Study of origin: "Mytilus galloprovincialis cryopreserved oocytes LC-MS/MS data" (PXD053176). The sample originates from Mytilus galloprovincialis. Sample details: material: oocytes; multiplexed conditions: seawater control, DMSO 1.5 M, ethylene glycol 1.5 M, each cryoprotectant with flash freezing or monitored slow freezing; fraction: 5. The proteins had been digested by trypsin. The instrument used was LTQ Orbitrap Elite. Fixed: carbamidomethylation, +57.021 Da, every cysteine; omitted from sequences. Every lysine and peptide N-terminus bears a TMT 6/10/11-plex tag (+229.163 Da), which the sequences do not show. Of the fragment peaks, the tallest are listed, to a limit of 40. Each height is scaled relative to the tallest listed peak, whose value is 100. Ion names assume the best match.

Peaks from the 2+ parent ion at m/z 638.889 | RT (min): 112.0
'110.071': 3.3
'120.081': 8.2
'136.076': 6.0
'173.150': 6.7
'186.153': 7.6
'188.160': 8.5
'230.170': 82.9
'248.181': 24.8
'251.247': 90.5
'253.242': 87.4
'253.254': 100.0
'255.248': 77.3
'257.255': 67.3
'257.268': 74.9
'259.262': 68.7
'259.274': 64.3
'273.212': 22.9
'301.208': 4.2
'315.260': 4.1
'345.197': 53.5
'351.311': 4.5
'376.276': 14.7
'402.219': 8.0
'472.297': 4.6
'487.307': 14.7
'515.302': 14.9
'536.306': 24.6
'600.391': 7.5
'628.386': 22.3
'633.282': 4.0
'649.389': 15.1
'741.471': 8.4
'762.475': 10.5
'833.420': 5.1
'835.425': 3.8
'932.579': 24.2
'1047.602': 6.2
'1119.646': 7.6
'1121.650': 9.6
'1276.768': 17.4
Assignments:
  376.276 y1
  536.306 y2
  649.389 y3
  762.475 y4
  932.579 y6
  345.197 b1
  402.219 b2
  515.302 b3
  628.386 b4
  741.471 b5
  487.307 a3
  600.391 a4
  1276.768 prec
  230.170 intact tag
Peptide matches:
* N(+0.98)GILICK [99%]
Modified residues: deamidation on N1 | Calculated monoisotopic mass: 1275.7626 Da | Share of listed intensity explained: 29% | Species: Mytilus galloprovincialis